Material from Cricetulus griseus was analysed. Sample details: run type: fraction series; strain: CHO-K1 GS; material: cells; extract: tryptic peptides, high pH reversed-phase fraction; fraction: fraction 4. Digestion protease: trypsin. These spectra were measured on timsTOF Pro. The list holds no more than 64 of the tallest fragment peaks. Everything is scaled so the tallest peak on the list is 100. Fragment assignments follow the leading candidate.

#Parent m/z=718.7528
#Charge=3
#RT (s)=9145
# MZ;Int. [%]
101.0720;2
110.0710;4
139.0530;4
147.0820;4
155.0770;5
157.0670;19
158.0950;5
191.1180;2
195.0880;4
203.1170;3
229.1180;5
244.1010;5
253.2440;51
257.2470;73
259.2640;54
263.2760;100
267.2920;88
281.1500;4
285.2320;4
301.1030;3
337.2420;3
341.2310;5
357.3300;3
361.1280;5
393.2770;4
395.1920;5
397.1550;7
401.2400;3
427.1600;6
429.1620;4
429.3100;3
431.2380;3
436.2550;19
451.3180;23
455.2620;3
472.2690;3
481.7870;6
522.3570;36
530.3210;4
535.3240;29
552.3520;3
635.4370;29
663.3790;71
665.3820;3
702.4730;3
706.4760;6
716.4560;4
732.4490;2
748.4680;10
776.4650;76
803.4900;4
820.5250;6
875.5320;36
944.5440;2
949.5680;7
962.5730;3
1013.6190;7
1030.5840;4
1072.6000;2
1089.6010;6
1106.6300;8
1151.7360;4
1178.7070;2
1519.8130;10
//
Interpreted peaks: 451.3180 -> y1 +K[TMTpro], 522.3570 -> y2 +A, 635.4370 -> y3 +L, 706.4760 -> y4 +A, 820.5250 -> y5 +N, 949.5680 -> y6 +E, 436.2550 -> b1 +[TMTpro]-M, 535.3240 -> b2 +V, 663.3790 -> b3 +Q, 776.4650 -> b4 +L, 875.5320 -> b5 +V, 962.5730 -> b6 +S, 1106.6300 -> b8 +SG, 1519.8130 -> b12, 803.4900 -> y5-NH3, 944.5440 -> b6-H2O, 1089.6010 -> b8-NH3, 748.4680 -> a4, 229.1180 -> int. VE, 101.0720 -> imm. Q
Best match: [TMTpro]-MVQLVSSGVENALAK[TMTpro]
Match confidence: 0.99
Modifications: a TMTpro tag on the N-terminus and a TMTpro tag on K15
Molecular formula: C82[13C]14H166N20[15N]4O28S
Theoretical neutral mass: 2153.2375 Da
Share of listed intensity explained: 42%
Bond coverage: 13 of 14
Protein match: Perilipin (Plin2, G3IKA3)
Taxon: Cricetulus griseus
Observed mass: 2153.237 Da
Order not shown by the fragments: S7-G8